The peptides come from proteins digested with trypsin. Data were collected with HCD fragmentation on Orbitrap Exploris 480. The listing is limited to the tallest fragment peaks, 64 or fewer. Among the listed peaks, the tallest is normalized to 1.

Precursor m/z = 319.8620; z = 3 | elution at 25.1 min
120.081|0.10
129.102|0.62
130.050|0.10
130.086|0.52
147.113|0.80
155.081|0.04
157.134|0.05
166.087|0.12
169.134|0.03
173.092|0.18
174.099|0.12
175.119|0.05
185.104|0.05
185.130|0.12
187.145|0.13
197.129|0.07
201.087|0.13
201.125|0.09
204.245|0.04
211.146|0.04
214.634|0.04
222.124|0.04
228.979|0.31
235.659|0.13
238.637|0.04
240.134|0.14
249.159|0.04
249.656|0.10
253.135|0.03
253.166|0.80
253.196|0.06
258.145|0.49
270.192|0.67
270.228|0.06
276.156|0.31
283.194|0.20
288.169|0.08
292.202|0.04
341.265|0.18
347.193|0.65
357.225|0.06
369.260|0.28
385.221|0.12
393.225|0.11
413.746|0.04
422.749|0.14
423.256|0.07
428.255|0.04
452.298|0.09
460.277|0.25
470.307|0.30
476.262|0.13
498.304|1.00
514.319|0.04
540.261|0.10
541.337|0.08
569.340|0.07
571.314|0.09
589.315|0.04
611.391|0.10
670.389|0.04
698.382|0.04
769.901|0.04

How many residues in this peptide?
9 amino acid residues.

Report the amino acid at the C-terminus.
It is lysine (K).

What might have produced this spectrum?
#1 KLANAIAEK - 95%

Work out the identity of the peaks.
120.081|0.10 ?
129.102|0.62 y(1)-H2O
130.050|0.10 ?
130.086|0.52 y(1)-NH3
147.113|0.80 y(1)
155.081|0.04 ?
157.134|0.05 ?
166.087|0.12 ?
169.134|0.03 ?
173.092|0.18 ?
174.099|0.12 y(3)++
175.119|0.05 ?
185.104|0.05 ?
185.130|0.12 ?
187.145|0.13 ?
197.129|0.07 ?
201.087|0.13 ?
201.125|0.09 ?
204.245|0.04 ?
211.146|0.04 ?
214.634|0.04 ?
222.124|0.04 ?
228.979|0.31 ?
235.659|0.13 ?
238.637|0.04 ?
240.134|0.14 ?
249.159|0.04 ?
249.656|0.10 b(5)++
253.135|0.03 ?
253.166|0.80 ?
253.196|0.06 ?
258.145|0.49 y(2)-H2O
270.192|0.67 ?
270.228|0.06 ?
276.156|0.31 y(2)
283.194|0.20 ?
288.169|0.08 ?
292.202|0.04 ?
341.265|0.18 ?
347.193|0.65 y(3)
357.225|0.06 ?
369.260|0.28 ?
385.221|0.12 ?
393.225|0.11 ?
413.746|0.04 ?
422.749|0.14 ?
423.256|0.07 ?
428.255|0.04 ?
452.298|0.09 ?
460.277|0.25 y(4)
470.307|0.30 a(5)
476.262|0.13 ?
498.304|1.00 b(5)
514.319|0.04 ?
540.261|0.10 ?
541.337|0.08 ?
569.340|0.07 ?
571.314|0.09 ?
589.315|0.04 ?
611.391|0.10 b(6)
670.389|0.04 ?
698.382|0.04 y(7)-H2O
769.901|0.04 ?

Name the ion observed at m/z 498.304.
m/z 498.304 is assigned as b(5), that is, the first 5 residues (KLANA), charge 1+.

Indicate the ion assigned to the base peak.
It is b(5) at m/z 498.304: the first 5 residues (KLANA), charge 1+.

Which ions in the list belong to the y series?
y1, y2, y3 and y4.

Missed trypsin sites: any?
1 left uncut: after K1.